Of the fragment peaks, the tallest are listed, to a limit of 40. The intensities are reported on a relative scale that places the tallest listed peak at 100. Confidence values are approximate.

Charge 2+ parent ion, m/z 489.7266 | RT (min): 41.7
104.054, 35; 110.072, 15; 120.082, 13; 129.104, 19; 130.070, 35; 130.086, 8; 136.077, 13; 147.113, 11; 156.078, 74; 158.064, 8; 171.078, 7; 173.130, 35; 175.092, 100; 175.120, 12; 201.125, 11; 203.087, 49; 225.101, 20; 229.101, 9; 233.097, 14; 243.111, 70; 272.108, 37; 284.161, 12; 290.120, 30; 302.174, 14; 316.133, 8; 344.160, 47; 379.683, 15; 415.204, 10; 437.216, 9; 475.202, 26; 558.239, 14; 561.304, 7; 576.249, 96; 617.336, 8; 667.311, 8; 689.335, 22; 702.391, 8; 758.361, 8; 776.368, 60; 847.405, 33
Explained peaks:
- a2, 175.092
- y5, 576.249
- y1, 156.078
- y2, 243.111
- y7, 776.368
- b2, 203.087
- y3, 344.160
- b3-H2O, 272.108
- int SI-CO, 173.130
- imm(M), 104.054
- y8, 847.405
- b3, 290.120
- y4, 475.202
- y6, 689.335
- y2-H2O, 225.101
- y7-H2O^2, 379.683
- imm(H), 110.072
- int SIT, 302.174
- int TM, 233.097
- y5-H2O, 558.239
- int SIT-H2O, 284.161
- int SI, 201.125
- y8-H2O^2, 415.204
- y4-H2O^2, 229.101
- y7-H2O, 758.361
Sequence: MASITMTSH (99%)
Modifications: none; Elemental formula: C39H67N11O14S2; Monoisotopic mass: 977.4310 Da; Precursor error: +7.8 ppm; Share of listed intensity explained: 83%; Cleavages seen: 8 of 8; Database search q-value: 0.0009; Observed mass: 977.439 Da; Cleavage: one end was not made by the enzyme; Residues whose order the peaks leave open: none

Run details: The protein sample was treated with trypsin for digestion. The measurements used Orbitrap Fusion Lumos as the mass spectrometer and HCD for fragmentation.